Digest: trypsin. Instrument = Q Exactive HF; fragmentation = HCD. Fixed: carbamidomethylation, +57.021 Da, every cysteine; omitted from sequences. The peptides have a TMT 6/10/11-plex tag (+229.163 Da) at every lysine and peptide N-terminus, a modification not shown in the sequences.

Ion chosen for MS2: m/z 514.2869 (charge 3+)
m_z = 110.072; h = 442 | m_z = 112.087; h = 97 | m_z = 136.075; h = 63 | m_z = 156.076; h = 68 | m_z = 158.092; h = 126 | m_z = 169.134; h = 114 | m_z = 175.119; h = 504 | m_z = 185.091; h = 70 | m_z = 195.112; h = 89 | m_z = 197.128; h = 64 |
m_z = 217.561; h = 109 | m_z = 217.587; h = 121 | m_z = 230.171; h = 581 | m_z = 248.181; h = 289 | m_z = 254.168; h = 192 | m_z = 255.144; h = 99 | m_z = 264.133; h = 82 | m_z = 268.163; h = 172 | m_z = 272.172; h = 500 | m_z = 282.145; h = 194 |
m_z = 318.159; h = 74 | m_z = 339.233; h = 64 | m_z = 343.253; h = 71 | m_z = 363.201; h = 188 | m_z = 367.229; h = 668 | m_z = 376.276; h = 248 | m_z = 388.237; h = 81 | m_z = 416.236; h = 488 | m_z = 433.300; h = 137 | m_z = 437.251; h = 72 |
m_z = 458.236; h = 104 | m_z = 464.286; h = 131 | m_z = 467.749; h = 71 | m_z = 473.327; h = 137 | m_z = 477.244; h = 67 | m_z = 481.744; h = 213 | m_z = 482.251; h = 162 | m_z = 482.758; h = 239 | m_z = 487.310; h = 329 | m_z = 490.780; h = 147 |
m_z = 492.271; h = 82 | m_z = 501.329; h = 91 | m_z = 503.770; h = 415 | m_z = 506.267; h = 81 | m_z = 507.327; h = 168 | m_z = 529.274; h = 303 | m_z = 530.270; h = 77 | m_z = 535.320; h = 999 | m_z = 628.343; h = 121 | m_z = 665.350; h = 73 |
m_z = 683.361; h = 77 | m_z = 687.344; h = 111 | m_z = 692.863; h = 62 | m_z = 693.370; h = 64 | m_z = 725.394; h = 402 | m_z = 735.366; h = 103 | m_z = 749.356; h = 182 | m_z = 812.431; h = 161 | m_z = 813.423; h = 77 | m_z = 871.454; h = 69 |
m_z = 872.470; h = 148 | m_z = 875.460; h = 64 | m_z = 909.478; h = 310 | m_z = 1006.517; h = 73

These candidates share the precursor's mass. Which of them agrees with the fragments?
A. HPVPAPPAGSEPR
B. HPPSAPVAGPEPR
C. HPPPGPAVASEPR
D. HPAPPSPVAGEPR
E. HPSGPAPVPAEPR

Candidate D: HPAPPSPVAGEPR. Count of matched b and y ions: 4 for A, 6 for B, 4 for C, 14 for D and 5 for E.

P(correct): 99%
Labelled peaks: 110.072 = imm H | 112.087 = imm R-17 | 158.092 = y(1)-17 | 169.134 = internal PV-28 | 175.119 = y(1) | 185.091 = internal PS | 195.112 = internal PP | 197.128 = internal PV | 230.171 = intact tag | 255.144 = y(2)-17 | 264.133 = internal PPS-18 | 268.163 = b(3)^2 | 272.172 = y(2) | 282.145 = internal PPS | 339.233 = a(1) | 363.201 = y(7)^2 | 367.229 = b(1) | 458.236 = y(4) | 464.286 = b(2) | 503.770 = y(10)^2 | 507.327 = a(3) | 529.274 = y(5) | 535.320 = b(3) | 628.343 = y(6) | 725.394 = y(7) | 812.431 = y(8) | 909.478 = y(9)